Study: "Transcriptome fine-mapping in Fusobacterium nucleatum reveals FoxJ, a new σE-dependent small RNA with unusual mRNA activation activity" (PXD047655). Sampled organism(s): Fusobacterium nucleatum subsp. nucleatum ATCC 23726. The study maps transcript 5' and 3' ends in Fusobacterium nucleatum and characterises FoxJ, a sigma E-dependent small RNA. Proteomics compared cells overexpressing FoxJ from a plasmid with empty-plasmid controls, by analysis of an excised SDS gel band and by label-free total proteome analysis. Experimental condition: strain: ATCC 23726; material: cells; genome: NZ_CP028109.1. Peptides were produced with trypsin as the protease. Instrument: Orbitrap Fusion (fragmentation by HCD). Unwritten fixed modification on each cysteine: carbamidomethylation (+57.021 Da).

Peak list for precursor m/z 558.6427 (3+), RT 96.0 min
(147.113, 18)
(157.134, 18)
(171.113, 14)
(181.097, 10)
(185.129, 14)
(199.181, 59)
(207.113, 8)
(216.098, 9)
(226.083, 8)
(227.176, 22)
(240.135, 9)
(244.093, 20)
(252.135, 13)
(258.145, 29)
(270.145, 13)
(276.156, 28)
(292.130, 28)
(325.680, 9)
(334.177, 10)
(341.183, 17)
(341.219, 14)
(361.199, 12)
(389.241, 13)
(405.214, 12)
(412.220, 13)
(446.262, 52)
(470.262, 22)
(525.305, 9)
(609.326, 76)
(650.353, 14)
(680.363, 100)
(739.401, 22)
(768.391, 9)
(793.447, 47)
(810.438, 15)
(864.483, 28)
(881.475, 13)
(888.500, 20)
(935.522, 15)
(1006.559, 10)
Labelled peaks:
mz,ion
147.11,y1+
157.13,internal-AL-CO
171.11,internal-GL
185.13,internal-AL
199.18,a2+
216.10,internal-NE-CO
226.08,internal-NE-H2O
227.18,b2+
244.09,internal-NE
252.14,internal-PTA-H2O
258.15,y2-H2O+
270.15,internal-PTA
276.16,y2+
292.13,internal-AYG
334.18,internal-YGL
341.18,internal-PTAA
341.22,b3+
389.24,y3+
405.21,internal-LAYG
412.22,internal-PTAAA
446.26,y4+
470.26,b4+
525.31,internal-PTAAAL
609.33,y5+
650.35,b6-H2O+
680.36,y6+
739.40,b7+
793.45,y7+
810.44,b8+
864.48,y8+
881.48,b9+
935.52,y9+
1006.56,y10+
Suggested sequence: IINEPTAAALAYGLEK, probability 99%
Modifications: none
Monoisotopic mass: 1672.9036 Da
Precursor error: +1.6 ppm
Intensity explained: 91%
Cleavages seen: 13 of 15
Source protein: Chaperone protein DnaK (dnaK, Q8RH05)
Protein positions: 144-159
Protein's organism: Fusobacterium nucleatum
Precursor neutral mass: 1672.906 Da